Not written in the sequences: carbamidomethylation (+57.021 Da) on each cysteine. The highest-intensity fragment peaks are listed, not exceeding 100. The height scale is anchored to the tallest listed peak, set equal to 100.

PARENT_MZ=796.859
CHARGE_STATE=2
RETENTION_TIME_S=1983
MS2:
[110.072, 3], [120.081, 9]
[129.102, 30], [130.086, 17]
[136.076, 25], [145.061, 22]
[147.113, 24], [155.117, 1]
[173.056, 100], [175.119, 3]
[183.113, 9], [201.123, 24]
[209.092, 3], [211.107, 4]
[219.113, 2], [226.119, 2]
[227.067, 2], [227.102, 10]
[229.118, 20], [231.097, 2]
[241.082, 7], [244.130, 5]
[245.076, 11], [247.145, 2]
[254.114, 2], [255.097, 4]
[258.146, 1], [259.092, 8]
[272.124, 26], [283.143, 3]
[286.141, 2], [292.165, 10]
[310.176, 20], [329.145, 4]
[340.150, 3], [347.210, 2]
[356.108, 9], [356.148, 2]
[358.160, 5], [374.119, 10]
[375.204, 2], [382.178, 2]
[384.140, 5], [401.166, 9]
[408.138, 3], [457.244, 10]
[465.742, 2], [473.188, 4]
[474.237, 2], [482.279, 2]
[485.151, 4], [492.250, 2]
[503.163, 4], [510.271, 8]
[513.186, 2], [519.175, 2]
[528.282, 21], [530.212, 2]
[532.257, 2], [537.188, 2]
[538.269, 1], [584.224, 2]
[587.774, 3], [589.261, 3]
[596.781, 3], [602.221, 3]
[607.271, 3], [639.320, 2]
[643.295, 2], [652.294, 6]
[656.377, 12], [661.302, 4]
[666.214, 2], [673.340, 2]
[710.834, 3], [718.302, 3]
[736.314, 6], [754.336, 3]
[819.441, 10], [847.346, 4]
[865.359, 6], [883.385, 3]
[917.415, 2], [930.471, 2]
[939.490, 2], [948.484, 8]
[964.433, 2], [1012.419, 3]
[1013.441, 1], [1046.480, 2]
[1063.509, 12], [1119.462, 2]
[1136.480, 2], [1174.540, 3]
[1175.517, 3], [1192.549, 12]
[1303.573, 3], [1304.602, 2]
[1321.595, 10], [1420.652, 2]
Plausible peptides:
- (+43.01)-EVEEDEYKAFYK (prob. 99%)
Modified residues: carbamylation on the N-terminus | Explained intensity: 82% | Bond coverage: 11 of 11 | Protein: Endoplasmin (HSP90B1, P14625) | Order not shown by the fragments: none
Ion assignments: 120.081: F immonium, 129.102: y1-H2O, 130.086: y1-NH3, 136.076: Y immonium, 145.061: a1, 147.113: y1, 173.056: b1, 201.123: int(VE-CO), 211.107: int(VE-H2O), 219.113: int(AF), 227.067: int(ED-H2O), 229.118: int(VE), 231.097: int(EE-CO), 241.082: int(EE-H2O), 244.130: a2, 245.076: int(ED), 254.114: b2-H2O, 259.092: int(EE), 272.124: b2, 292.165: y2-H2O, 310.176: y2, 340.150: int(VEE-H2O), 347.210: int(KAF), 356.108: int(EED-H2O), 358.160: int(VEE), 374.119: int(EED), 382.178: int(AFY), 401.166: b3, 408.138: int(DEY), 457.244: y3, 465.742: y7-H2O^2, 473.188: int(VEED), 503.163: int(EEDE), 510.271: y4-H2O, 528.282: y4, 530.212: b4, 532.257: y8^2, 587.774: y9-H2O^2, 596.781: y9^2, 652.294: y10-H2O^2, 656.377: y5, 661.302: y10^2, 710.834: y11^2, 819.441: y6, 930.471: y7-H2O, 948.484: y7, 1046.480: y8-NH3, 1063.509: y8, 1136.480: b9, 1174.540: y9-H2O, 1175.517: y9-NH3, 1192.549: y9, 1303.573: y10-H2O, 1321.595: y10, 1420.652: y11

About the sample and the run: Sample source (organism): Homo sapiens. Sample details: material: lung tissue; clinical group: lung squamous cell carcinoma tumor; method: label-free LC-MS/MS, Q Exactive, basic reversed-phase fractionation; fraction: bRPLC fraction 11. Proteins were cut into peptides with trypsin. Acquired with HCD fragmentation.